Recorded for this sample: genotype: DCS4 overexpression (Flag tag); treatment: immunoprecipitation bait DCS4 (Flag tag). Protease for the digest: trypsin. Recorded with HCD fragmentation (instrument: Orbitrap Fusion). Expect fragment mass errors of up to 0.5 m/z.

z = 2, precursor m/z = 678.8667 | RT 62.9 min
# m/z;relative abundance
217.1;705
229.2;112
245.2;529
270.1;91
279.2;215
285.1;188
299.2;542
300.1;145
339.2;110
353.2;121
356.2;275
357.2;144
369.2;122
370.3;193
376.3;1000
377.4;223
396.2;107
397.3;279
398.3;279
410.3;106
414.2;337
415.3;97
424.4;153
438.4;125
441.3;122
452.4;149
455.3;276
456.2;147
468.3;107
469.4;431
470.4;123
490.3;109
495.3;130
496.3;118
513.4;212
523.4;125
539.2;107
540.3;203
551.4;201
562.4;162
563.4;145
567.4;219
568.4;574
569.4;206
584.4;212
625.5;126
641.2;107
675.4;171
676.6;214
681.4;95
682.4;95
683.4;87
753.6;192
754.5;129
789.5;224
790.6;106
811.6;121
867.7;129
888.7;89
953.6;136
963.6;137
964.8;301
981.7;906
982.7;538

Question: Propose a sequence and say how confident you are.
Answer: IGQVAVGGAGGNPFL [99%]

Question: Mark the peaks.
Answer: 279.2 is y2, 299.2 is b3, 370.3 is a4, 376.3 is y3, 377.4 is y3 M+1, 398.3 is b4, 441.3 is a5, 452.4 is b5-NH3, 469.4 is b5, 470.4 is b5 M+1, 490.3 is y4, 540.3 is a6, 551.4 is b6-NH3, 568.4 is b6, 569.4 is b6 M+1, 625.5 is b7, 675.4 is y7, 682.4 is b8, 789.5 is y9, 790.6 is y9 M+1, 888.7 is y10, 963.6 is b12-H2O